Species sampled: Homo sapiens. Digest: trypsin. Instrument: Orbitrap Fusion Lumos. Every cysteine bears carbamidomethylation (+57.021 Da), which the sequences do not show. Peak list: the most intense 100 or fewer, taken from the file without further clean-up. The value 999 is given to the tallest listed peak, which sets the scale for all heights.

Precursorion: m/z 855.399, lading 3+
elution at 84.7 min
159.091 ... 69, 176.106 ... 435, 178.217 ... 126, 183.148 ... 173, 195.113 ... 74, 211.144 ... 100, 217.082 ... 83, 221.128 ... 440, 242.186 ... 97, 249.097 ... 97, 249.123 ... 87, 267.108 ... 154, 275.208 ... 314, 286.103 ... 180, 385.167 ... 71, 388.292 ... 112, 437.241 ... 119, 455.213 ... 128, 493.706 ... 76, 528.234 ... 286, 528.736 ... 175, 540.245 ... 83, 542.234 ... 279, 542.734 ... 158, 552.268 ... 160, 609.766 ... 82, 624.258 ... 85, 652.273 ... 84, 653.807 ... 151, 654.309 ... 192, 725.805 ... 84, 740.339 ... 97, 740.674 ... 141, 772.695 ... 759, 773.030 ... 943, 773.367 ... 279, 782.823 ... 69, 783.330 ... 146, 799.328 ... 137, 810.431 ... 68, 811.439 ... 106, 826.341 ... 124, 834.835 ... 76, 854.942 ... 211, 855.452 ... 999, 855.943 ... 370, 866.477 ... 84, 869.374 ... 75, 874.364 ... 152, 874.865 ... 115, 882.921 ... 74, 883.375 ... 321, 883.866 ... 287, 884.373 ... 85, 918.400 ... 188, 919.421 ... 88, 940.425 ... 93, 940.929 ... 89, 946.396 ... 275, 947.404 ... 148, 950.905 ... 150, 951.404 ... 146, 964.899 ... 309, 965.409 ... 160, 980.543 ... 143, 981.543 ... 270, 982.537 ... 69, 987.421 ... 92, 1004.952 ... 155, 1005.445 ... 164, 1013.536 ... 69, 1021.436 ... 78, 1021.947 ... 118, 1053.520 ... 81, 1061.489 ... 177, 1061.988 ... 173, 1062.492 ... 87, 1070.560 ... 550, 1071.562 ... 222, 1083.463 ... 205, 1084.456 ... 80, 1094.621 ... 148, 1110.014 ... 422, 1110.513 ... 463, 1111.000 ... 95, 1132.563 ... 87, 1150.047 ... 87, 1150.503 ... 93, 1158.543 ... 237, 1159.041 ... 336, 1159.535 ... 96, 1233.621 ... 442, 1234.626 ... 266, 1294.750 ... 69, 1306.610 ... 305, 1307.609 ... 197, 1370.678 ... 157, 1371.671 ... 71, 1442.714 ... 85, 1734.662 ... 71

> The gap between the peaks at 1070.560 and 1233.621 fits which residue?
Gap of 163.061 observed, consistent with residue mass 163.063 for tyrosine (Y).

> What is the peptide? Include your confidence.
{"FTPPLEDSCFHYGFNSNYLKK": "99%"}

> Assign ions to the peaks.
221.128 [a2], 249.123 [b2], 275.208 [y2], 388.292 [y3], 437.241 [int. PPLE], 455.213 [int. PLED], 552.268 [int. PPLED], 772.695 [y19(3+)], 773.030 [y19(3+)+i], 773.367 [y19(3+)+2i], 866.477 [y7], 882.921 [y14(2+)], 940.425 [y15(2+)], 940.929 [y15(2+)+i], 1004.952 [y16(2+)], 1005.445 [y16(2+)+i], 1013.536 [y8], 1061.489 [y17(2+)], 1061.988 [y17(2+)+i], 1062.492 [y17(2+)+2i], 1070.560 [y9], 1071.562 [y9+i], 1110.014 [y18(2+)], 1110.513 [y18(2+)+i], 1158.543 [y19(2+)], 1159.041 [y19(2+)+i], 1159.535 [y19(2+)+2i], 1233.621 [y10], 1234.626 [y10+i], 1370.678 [y11], 1371.671 [y11+i]